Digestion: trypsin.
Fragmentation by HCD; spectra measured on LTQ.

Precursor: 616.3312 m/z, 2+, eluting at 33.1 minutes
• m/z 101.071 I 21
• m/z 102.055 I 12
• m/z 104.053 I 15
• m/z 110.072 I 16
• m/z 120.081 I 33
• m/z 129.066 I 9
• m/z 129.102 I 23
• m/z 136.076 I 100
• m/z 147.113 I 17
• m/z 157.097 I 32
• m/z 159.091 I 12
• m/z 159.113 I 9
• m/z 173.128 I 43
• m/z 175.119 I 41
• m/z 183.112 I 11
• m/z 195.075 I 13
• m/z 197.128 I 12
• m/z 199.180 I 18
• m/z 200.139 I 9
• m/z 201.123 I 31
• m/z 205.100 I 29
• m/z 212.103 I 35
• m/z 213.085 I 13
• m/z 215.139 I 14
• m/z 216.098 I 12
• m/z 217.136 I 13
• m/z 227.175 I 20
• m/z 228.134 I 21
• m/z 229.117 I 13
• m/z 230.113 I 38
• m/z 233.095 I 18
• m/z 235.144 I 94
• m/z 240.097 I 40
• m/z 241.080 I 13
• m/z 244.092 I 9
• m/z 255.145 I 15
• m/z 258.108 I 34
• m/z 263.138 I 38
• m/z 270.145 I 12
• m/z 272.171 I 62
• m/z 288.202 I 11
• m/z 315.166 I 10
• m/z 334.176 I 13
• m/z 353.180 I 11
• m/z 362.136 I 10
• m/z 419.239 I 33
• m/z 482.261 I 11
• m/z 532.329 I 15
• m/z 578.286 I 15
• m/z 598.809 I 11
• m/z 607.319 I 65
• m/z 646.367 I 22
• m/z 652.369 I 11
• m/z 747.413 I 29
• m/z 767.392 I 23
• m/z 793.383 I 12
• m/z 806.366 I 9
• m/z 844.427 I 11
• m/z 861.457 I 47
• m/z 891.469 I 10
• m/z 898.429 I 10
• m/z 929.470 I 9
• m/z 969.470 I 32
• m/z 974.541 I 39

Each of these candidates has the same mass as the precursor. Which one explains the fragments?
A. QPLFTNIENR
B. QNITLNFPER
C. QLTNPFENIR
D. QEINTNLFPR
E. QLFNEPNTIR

It is D, QEINTNLFPR. Totals of matched b and y ions: 1 for A, 1 for B, 2 for C, 9 for D and 2 for E.

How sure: strong, 90%
Explained peaks: y1 (175.119); y2 (272.171); y3 (419.239); y4 (532.329); y5 (646.367); y6 (747.413); y7 (861.457); y8 (974.541); b2 (258.108); y2-NH3 (255.145); y7-NH3 (844.427); b2-H2O (240.097); b2-NH3 (241.080); b3-H2O (353.180); a1 (101.071); a2 (230.113); parent-H2O^2 (607.319); immonium E (102.055); immonium F (120.081)